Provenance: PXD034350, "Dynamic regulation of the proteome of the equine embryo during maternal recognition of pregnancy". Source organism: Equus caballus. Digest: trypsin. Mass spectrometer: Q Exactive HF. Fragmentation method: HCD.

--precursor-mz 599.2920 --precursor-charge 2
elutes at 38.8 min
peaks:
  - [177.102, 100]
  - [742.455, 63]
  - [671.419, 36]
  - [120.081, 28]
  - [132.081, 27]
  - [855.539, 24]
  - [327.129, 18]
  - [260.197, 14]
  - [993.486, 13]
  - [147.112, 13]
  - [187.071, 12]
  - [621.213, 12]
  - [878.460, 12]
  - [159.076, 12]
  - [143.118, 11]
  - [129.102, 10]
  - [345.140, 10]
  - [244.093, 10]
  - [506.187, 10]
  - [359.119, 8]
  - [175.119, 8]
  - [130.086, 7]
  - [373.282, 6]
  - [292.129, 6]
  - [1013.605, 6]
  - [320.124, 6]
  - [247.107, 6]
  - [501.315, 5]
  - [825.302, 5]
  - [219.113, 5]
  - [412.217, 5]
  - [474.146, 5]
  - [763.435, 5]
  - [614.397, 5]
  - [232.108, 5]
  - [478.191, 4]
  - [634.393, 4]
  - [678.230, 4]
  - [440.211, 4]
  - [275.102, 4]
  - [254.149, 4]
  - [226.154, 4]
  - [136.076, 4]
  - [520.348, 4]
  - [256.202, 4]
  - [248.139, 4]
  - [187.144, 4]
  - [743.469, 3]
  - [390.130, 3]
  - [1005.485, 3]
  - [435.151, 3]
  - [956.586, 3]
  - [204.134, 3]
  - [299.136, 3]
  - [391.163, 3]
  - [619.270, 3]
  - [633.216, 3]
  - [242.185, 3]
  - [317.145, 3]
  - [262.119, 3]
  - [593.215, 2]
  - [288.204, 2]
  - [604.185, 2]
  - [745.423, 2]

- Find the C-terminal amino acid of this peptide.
  K, lysine.

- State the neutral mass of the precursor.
  1196.569 Da, i.e. (m/z − 1.00728) × 2.

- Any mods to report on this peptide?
  The answer is yes: carbamidomethylation on the N-terminus.

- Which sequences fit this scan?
  [+57.0215]-FDDENFILK [highly likely, 90%]

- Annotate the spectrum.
  Imm-F = 120.081; y_1-18 = 129.102; y_1-17 = 130.086; y_1 = 147.112; a_1 = 177.102; y_2-18 = 242.185; y_2 = 260.197; a_2 = 292.129; b_2 = 320.124; int. DEN = 359.119; y_3 = 373.282; int. ENF = 391.163; b_3 = 435.151; int. DDEN = 474.146; int. DENF = 506.187; y_4 = 520.348; y_5 = 634.393; b_5 = 678.230; y_6-18 = 745.423; y_6 = 763.435; b_6 = 825.302; y_7 = 878.460; y_8 = 993.486

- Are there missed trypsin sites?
  No site was missed.

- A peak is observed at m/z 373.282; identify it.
  The peak at m/z 373.282 is assigned to y_3, which represents the last 3 residues (ILK), charge 1+.

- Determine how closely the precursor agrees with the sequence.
  The m/z calculates to 599.2930, so the error is -1.6 ppm.

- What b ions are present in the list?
  b2, b3, b5 and b6.